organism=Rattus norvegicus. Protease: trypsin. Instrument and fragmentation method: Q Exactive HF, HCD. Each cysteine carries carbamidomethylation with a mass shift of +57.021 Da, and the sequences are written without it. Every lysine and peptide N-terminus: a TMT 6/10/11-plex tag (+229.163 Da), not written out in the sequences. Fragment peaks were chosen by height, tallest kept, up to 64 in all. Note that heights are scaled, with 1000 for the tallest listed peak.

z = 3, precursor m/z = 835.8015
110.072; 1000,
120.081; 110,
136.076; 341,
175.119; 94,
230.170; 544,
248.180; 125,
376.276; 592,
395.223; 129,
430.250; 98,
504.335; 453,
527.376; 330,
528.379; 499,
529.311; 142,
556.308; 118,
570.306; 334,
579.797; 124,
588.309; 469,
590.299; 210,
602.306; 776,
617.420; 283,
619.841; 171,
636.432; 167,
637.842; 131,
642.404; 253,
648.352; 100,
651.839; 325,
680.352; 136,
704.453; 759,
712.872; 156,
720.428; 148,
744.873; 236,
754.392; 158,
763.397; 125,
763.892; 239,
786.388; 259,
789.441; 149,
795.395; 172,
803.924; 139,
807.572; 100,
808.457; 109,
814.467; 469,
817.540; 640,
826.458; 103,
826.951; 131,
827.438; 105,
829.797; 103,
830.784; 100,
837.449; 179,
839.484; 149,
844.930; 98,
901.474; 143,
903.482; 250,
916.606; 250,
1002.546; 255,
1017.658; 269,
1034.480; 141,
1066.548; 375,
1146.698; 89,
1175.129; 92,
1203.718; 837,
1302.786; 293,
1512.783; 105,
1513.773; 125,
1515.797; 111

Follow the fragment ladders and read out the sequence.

Precursor m/z = 835.8015, charge = 3+, neutral mass = 2504.383 Da.

For the y series, read from the C-terminus and start from water plus a proton (19.018):
y1 376.276: +357.258 = K(+229.16)
y2 504.335: +128.059 = Q
y3 617.420: +113.085 = L/I
y4 704.453: +87.033 = S
y5 817.540: +113.087 = L/I
y6 916.606: +99.066 = V
y7 1017.658: +101.052 = T
y8 1146.698: +129.040 = E
y9 1203.718: +57.020 = G
y10 1302.786: +99.068 = V
Between the last y ion and the whole peptide (MH+): 1202.60 = residues not identified by this step

We read the b series from the N-terminus, starting from a proton (1.007):
b2 430.250: +429.243 = a gap that fits A + E, after taking off the terminal +229.16 (order open)
b4 642.404: +212.154 = a gap that fits L/I + V (order open)
b5 789.441: +147.037 = M(+15.99)
b6 903.482: +114.041 = N
b7 1066.548: +163.066 = Y

The complement of y 1302.786 lies 137.06 from b 1066.548: H

That gives (429.243 Da)(212.154 Da)M[Oxidation]NYHVGETVLSLQK; these steps do not settle the rest. Any L could be I.

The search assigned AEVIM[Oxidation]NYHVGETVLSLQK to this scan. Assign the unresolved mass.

[TMT6plex]-AE accounts for the 429.243 gap (calc. 429.243).
VI accounts for the 212.154 gap (calc. 212.152).
Its calculated mass is 2504.371 Da, and the precursor gives 2504.383.

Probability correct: 99%
Matched peaks: imm. H = 110.072, imm. Y = 136.076, cleaved tag = 230.170, y1 = 376.276, b2 = 430.250, y2 = 504.335, b8(2+) = 602.306, y3 = 617.420, b4 = 642.404, b9(2+) = 651.839, b10(2+) = 680.352, y4 = 704.453, y11(2+) = 720.428, b11(2+) = 744.873, b12-18(2+) = 786.388, b5 = 789.441, b12(2+) = 795.395, precursor-64(3+) = 814.467, y5 = 817.540, precursor-18(3+) = 829.797, b6-64 = 839.484, b13(2+) = 844.930, b14(2+) = 901.474, b6 = 903.482, y6 = 916.606, b7-64 = 1002.546, y7 = 1017.658, b7 = 1066.548, y8 = 1146.698, y9 = 1203.718, y10 = 1302.786